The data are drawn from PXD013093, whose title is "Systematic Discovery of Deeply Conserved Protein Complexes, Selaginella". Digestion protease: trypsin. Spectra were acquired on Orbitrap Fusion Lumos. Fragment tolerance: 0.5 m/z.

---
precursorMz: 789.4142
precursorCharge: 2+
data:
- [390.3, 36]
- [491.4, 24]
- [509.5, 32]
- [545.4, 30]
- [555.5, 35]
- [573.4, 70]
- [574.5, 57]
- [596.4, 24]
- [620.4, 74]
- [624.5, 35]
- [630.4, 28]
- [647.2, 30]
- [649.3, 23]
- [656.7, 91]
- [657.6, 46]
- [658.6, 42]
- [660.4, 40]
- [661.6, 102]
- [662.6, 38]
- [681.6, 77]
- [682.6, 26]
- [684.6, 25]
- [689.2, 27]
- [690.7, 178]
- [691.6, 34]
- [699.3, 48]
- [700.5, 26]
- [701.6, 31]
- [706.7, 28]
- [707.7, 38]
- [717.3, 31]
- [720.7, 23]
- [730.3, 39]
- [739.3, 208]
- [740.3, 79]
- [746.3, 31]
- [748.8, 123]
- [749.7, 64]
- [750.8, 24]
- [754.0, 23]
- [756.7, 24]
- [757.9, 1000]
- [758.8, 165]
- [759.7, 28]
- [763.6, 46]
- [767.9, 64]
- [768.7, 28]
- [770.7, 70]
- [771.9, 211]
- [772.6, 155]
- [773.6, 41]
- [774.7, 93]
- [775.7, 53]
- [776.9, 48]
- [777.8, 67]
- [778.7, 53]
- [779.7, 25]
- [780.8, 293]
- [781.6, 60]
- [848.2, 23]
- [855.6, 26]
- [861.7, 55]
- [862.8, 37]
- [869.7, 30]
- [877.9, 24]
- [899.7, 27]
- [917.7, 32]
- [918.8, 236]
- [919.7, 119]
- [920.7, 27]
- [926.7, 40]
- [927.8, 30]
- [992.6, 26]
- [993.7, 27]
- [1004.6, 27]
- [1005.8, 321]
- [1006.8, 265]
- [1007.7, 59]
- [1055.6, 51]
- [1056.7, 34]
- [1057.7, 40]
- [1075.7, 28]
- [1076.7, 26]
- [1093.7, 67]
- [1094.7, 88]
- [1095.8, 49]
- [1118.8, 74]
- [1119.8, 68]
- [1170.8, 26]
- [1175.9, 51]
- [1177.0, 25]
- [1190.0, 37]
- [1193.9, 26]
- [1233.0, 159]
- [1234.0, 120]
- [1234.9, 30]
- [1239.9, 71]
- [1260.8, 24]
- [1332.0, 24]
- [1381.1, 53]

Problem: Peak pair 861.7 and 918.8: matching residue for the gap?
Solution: With a residue mass of 57.0, glycine (G) matches the gap of 57.1.

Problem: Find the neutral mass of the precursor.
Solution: A neutral mass of 1576.814 Da follows from (m/z − 1.00728) × 2.

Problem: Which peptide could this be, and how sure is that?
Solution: {"TPM(+15.99)GGLSGSLSALAATK": "99%"}

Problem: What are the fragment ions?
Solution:
y(4)	390.3
y(7)	661.6
y(8)	774.7
y(9)	861.7
y(10)	918.8
y(11)	1005.8
y(12)	1118.8
y(13)	1175.9
y(14)	1233.0
y(15)²⁺	690.7
y(16)²⁺	739.3
b(6)	573.4
b(7)	660.4
b(10)	917.7
b(11)	1004.6
b(12)	1075.7
y(8)-H2O	756.7
b(6)-H2O	555.5
b(10)-H2O	899.7
b(12)-H2O	1057.7
b(13)-H2O	1170.8
precursor-H2O²⁺	780.8
y(7) 13C	662.6
y(8) 13C	775.7
y(9) 13C	862.8
y(10) 13C	919.7
y(13) 13C	1177.0
y(14) 13C	1234.0

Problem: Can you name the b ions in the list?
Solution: b6, b7, b10, b11 and b12.

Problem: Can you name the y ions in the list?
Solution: y4, y7, y8, y9, y10, y11, y12, y13, y14, y15 and y16.

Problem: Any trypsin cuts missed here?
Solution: No.